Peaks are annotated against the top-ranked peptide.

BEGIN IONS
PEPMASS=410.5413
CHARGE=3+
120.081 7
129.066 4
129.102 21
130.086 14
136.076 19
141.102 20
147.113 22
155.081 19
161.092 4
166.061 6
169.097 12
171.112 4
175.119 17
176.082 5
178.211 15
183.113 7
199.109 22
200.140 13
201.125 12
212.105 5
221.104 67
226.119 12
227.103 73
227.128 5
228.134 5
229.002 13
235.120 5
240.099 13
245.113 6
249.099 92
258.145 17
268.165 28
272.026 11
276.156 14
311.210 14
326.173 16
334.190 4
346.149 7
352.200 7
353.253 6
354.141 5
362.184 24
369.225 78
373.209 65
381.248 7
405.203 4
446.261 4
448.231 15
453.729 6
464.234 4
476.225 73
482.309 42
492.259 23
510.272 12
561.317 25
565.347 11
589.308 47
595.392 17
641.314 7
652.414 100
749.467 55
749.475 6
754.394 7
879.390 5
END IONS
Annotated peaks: y1-18 = 129.102, y1-17 = 130.086, y1 = 147.113, a2 = 221.104, b2 = 249.099, y2-18 = 258.145, y2 = 276.156, a3 = 334.190, b3 = 362.184, y3 = 373.209, a4 = 448.231, b4 = 476.225, y4-18 = 492.259, y4 = 510.272, a5 = 561.317, b5 = 589.308, y5 = 641.314, y6 = 754.394
Peptide: [-17.0265]-QHLNIMHPEK
How sure: 99%
PTMs: cyclisation to pyroglutamate on the N-terminus
Calculated monoisotopic mass: 1228.6023 Da
Precursor mass error: -0.2 ppm
Share of listed intensity explained: 42%
Bonds covered: 8 of 9
Protein: Putative rRNA methyltransferase (LOC113506023, A0A7E5WV27)
Location: 226-235

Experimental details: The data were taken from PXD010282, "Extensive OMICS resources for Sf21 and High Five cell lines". The study's record names Spodoptera frugiperda and Trichoplusia ni. Recorded for this sample: strain: High Five; material: cells; extract: tryptic peptides, high pH reversed-phase prefractionated; method: MaxQuant Andromeda peak list, HCD FTMS. Proteolysis: trypsin. Where isotope peaks gave a fragment's charge, it was converted to its singly charged m/z.